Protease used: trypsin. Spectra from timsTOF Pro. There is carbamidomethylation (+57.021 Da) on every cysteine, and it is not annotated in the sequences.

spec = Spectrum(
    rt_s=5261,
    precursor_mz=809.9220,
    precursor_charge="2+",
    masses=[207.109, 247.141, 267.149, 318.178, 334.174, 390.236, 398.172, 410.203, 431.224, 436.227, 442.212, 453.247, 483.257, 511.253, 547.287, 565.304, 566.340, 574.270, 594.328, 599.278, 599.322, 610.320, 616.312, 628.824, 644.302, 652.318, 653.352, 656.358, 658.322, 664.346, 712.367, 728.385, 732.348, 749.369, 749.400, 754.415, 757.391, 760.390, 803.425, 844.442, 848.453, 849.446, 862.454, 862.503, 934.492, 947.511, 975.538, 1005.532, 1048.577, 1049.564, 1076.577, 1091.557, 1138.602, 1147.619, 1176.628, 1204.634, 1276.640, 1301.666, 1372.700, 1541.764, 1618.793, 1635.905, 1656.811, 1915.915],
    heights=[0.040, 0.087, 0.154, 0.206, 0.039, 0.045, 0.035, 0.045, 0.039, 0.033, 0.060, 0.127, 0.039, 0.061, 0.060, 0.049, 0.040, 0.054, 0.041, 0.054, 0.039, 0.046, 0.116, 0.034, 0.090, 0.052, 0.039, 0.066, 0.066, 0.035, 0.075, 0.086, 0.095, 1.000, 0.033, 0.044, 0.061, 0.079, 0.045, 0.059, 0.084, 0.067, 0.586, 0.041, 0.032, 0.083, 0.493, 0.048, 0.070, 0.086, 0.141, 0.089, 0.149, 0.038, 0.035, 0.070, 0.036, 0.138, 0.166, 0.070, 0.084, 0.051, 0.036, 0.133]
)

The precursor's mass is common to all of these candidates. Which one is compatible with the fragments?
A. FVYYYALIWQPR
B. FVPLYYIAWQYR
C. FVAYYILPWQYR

Candidate C, FVAYYILPWQYR. Number of matched b and y ions: 3 for A, 3 for B and 11 for C.

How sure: very strong, 99%
Ion assignments: 749.369 [y5] | 862.454 [y6] | 975.538 [y7] | 318.178 [b3] | 1372.700 [y10] | 1138.602 [y8] | 1301.666 [y9] | 616.312 [a5] | 732.348 [y5-NH3] | 644.302 [b5] | 247.141 [b2] | 757.391 [b6] | 511.253 [internal AYYI] | 652.318 [y4] | 390.236 [internal YIL] | 334.174 [internal VAY] | 398.172 [internal AYY]
Further peaks fit a co-eluting peptide: FFFQTVTWITAEK (2+, m/z 809.42): 442.212 [b3] | 848.453 [y7] | 947.511 [y8] | 1176.628 [y10]